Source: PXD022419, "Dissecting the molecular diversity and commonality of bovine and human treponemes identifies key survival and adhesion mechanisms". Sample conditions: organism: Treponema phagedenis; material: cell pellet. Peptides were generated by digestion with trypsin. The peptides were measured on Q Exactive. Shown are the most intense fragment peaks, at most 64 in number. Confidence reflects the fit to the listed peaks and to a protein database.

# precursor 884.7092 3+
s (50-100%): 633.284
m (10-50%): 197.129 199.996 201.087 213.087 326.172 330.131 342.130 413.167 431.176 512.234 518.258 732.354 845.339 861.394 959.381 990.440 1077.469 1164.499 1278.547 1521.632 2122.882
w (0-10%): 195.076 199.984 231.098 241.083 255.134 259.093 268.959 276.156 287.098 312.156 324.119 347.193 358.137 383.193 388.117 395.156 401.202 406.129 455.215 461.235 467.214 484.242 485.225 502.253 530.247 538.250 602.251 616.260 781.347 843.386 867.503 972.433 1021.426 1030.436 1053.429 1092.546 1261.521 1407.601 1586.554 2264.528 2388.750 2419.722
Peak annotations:
- 276.156: y2+ +EK
- 347.193: y3+ +A
- 461.235: y4+ +N
- 518.258: y5+ +G
- 633.284: y6+ +N[+0.9840]
- 732.354: y7+ +V
- 861.394: y8+ +E
- 990.440: y9+ +E
- 1077.469: y10+ +S
- 1164.499: y11+ +S
- 1278.547: y12+ +N
- 1407.601: y13+ +E
- 1521.632: y14+ +N
- 2122.882: y19+
- 201.087: b2+ +AE
- 330.131: b3+ +E
- 431.176: b4+ +T
- 530.247: b5+ +V
- 616.260: y6-NH3+
- 843.386: y8-H2O+
- 972.433: y9-H2O+
- 1261.521: y12-NH3+
- 1053.429: y19-NH3++
- 413.167: b4-H2O+
- 512.234: b5-H2O+
- 502.253: a5+
- 197.129: internal-VP
- 213.087: internal-ET-H2O
- 231.098: internal-ET
- 241.083: internal-EE-H2O
- 259.093: internal-EE
- 287.098: internal-N[+0.9840]GN
- 326.172: internal-PVE
- 358.137: internal-NEN
- 388.117: internal-EEM[+15.9949]-H2O
- 406.129: internal-EEM[+15.9949]
- 455.215: internal-PVEE
- 602.251: internal-PVEEM[+15.9949]
Assignment: AEETVPVEEM[+15.9949]NENSSEEVN[+0.9840]GNAEK
P(correct): 99%
Precursor error: +1.1 ppm
Matched intensity: 79%
Cleavages seen: 17 of 23
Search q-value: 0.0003
Measured neutral mass: 2651.106 Da